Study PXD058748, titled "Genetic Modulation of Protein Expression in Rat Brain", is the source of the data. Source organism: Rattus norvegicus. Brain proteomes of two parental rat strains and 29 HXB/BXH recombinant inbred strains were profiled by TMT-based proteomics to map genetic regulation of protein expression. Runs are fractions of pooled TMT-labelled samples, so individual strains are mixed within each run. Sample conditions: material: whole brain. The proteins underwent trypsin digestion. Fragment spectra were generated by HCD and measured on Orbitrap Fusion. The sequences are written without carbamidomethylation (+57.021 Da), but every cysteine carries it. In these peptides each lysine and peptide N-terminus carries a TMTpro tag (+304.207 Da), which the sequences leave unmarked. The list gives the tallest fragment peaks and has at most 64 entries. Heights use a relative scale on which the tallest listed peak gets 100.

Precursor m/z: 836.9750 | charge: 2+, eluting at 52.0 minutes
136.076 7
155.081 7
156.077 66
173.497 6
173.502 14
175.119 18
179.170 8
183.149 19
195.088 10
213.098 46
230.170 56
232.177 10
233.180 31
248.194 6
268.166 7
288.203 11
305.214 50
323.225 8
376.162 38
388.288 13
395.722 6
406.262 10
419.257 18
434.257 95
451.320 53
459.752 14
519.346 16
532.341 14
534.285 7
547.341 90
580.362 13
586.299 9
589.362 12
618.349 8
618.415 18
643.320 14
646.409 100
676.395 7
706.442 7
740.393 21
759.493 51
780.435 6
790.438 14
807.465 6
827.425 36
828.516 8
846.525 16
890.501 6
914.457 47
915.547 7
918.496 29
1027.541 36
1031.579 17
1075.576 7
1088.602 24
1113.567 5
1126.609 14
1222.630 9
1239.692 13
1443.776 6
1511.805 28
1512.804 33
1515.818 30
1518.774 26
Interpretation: ELVLSSCEK 0.99
Calculated mass: 1671.9363 Da
Precursor error: -0.5 ppm
Explained intensity: 50%
Bond coverage: 8 of 8
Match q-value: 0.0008
Organism: Rattus norvegicus
Stretches of unproven order: none
Interpreted peaks:
305.214  whole tag
406.262  a1
434.257  b1
451.320  y1
519.346  a2
547.341  b2
580.362  y2
618.415  a3
646.409  b3
740.393  y3
759.493  b4
827.425  y4
828.516  b5-H2O
846.525  b5
914.457  y5
915.547  b6-H2O
1027.541  y6
1075.576  b7-H2O
1126.609  y7
1222.630  b8
1239.692  y8